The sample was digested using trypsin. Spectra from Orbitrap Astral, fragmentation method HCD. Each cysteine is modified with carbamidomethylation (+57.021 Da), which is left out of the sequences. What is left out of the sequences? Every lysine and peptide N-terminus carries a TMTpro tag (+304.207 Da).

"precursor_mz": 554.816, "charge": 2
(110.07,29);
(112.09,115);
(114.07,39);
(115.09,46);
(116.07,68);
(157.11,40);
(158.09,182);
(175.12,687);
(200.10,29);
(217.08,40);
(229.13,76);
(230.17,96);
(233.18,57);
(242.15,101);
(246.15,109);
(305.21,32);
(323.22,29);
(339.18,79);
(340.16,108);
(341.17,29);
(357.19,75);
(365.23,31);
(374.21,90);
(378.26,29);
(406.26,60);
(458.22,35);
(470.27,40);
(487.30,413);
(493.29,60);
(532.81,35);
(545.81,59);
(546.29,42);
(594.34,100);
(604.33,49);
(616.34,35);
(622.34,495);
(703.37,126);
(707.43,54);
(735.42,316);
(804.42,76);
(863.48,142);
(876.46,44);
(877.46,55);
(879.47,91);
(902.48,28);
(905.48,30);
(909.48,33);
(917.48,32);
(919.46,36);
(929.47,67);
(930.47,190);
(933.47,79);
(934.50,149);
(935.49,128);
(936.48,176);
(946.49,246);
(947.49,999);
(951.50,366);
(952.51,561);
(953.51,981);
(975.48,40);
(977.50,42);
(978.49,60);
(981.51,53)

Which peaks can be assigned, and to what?
y1+ +R at 175.12; y2+ +A at 246.15; y3+ +Q at 374.21; y4+ +I at 487.30; y5+ +E at 616.34; y6+ +S at 703.37; b1+ +T at 406.26; b2+ +S at 493.29; b3+ +E at 622.34; b4+ +I at 735.42; b5+ +Q at 863.48; y1-H2O+ at 157.11; y1-NH3+ at 158.09; y2-NH3+ at 229.13; y3-NH3+ at 357.19; y4-NH3+ at 470.27; b3-H2O+ at 604.33; b6-NH3+ at 917.48; a1+ at 378.26; a3+ at 594.34; p-H2O++ at 545.81; internal SEIQ at 458.22; imm. R-NH3 at 112.09; whole tag at 305.21

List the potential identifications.
TSEIQAR
Estimated probability: 0.99
Close rivals: none

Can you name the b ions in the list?
b1, b2, b3, b4 and b5.